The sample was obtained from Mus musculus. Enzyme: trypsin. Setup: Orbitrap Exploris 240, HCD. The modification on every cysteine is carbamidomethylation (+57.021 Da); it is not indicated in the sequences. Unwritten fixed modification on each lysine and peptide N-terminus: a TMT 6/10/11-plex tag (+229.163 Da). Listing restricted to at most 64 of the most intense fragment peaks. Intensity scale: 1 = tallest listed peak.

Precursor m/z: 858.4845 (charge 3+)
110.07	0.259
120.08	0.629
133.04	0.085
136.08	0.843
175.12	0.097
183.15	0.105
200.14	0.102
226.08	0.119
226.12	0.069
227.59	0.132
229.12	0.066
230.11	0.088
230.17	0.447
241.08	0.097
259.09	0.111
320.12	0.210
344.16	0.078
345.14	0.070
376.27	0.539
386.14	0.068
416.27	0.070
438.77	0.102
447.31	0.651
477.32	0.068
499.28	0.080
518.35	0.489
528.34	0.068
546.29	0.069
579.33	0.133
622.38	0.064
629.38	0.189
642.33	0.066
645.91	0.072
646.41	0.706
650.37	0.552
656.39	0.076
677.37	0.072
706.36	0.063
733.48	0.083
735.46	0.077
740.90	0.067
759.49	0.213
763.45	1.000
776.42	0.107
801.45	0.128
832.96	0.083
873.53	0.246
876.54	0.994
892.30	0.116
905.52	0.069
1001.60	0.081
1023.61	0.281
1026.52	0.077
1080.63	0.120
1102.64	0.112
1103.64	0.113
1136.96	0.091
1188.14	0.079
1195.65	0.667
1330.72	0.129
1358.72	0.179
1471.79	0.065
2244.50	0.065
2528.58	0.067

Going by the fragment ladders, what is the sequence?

Precursor: m/z 858.4845; charge: 3+; neutral mass: 2572.432 Da.

Beginning at water plus a proton (19.018), read the y ions from the C-terminus:
y1 376.27: +357.25 = K(+229.16)
y2 447.31: +71.04 = A
y3 518.35: +71.04 = A
y4 646.41: +128.06 = Q
y5 759.49: +113.08 = L/I
y6 873.53: +114.04 = N
y7 1001.60: +128.07 = Q
y8 1102.64: +101.04 = T
The gap from the last y ion to the whole peptide (MH+) is 1470.80, which corresponds to a gap (residues unknown)

Series: b; read from: N-terminus; start: a proton (1.007):
b2 416.27: +415.26 = a mass that would fit S + V, after taking off the terminal +229.16
b3 579.33: +163.06 = Y
b4 650.37: +71.04 = A
b5 763.45: +113.08 = L/I
b6 876.54: +113.09 = L/I
b7 1023.61: +147.07 = F
b8 1080.63: +57.02 = G
b9 1195.65: +115.02 = D
b10 1358.72: +163.07 = Y
b11 1471.79: +113.07 = L/I

These singly charged ions give only part of the sequence: [gap 415.26]YALLFGDYLTQNLQAAK. I and L are not distinguished.

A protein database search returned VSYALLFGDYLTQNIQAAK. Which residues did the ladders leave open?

415.26 = (tmt)-VS (calculated 415.263)
Peptide mass: 2572.431 Da (calculated).

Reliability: confident
Matched peaks:
| m/z | ion |
|---|---|
| 120.08 | imm F |
| 136.08 | imm Y |
| 230.11 | internal TQ |
| 230.17 | cleaved tag |
| 320.12 | internal FGD |
| 344.16 | internal TQN |
| 376.27 | y1 |
| 416.27 | b2 |
| 447.31 | y2 |
| 518.35 | y3 |
| 579.33 | b3 |
| 622.38 | a4 |
| 629.38 | y4-NH3 |
| 646.41 | y4 |
| 650.37 | b4 |
| 735.46 | a5 |
| 759.49 | y5 |
| 763.45 | b5 |
| 873.53 | y6 |
| 876.54 | b6 |
| 1001.60 | y7 |
| 1023.61 | b7 |
| 1080.63 | b8 |
| 1102.64 | y8 |
| 1103.64 | y8 isotope |
| 1195.65 | b9 |
| 1330.72 | a10 |
| 1358.72 | b10 |
| 1471.79 | b11 |